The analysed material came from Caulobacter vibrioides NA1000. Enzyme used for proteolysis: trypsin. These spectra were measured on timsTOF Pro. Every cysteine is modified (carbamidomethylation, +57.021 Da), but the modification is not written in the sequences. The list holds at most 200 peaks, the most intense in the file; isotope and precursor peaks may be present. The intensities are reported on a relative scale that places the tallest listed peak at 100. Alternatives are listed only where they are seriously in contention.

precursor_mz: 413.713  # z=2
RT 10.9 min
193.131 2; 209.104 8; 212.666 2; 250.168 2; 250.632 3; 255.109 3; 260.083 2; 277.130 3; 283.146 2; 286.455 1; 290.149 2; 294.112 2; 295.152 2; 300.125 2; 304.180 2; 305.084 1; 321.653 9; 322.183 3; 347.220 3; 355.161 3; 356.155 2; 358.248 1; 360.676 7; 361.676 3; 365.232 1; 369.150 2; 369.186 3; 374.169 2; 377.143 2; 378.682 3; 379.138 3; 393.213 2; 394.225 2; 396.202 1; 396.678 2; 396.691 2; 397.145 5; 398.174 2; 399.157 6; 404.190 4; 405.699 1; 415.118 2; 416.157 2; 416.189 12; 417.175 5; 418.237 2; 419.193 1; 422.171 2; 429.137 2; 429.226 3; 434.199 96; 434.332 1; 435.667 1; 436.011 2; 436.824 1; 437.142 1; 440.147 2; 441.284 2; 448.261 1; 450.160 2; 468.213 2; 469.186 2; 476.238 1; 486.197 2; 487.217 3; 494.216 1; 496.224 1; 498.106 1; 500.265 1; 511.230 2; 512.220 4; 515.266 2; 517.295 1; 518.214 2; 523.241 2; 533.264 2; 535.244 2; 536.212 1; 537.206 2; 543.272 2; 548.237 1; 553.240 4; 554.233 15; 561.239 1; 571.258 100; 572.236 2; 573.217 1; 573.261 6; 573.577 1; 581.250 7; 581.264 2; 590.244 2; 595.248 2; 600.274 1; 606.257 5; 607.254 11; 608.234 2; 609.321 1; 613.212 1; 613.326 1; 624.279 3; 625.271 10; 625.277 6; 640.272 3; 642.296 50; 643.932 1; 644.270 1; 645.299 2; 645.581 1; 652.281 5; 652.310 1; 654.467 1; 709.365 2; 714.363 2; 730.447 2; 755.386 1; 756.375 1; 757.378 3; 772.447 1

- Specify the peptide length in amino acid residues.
  It has 8 residues.

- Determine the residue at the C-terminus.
  Arginine [R].

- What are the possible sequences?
  ALAHGSDR [very high, 99%]

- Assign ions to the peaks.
  209.104 [internal AH], 277.130 [y5-H2O^2], 290.149 [y2], 321.653 [y6^2], 369.186 [y7-H2O^2], 397.145 [internal HGSD], 416.189 [y4-H2O], 417.175 [y4-NH3], 434.199 [y4], 553.240 [y5-H2O], 554.233 [y5-NH3], 571.258 [y5], 624.279 [y6-H2O], 625.271 [y6-NH3], 642.296 [y6], 652.310 [b7], 755.386 [y7]

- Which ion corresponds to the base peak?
  mz=571.258; ion=y5; description=the last 5 residues (HGSDR), charge 1+

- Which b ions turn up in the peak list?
  b7.

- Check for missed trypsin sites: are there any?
  No, none.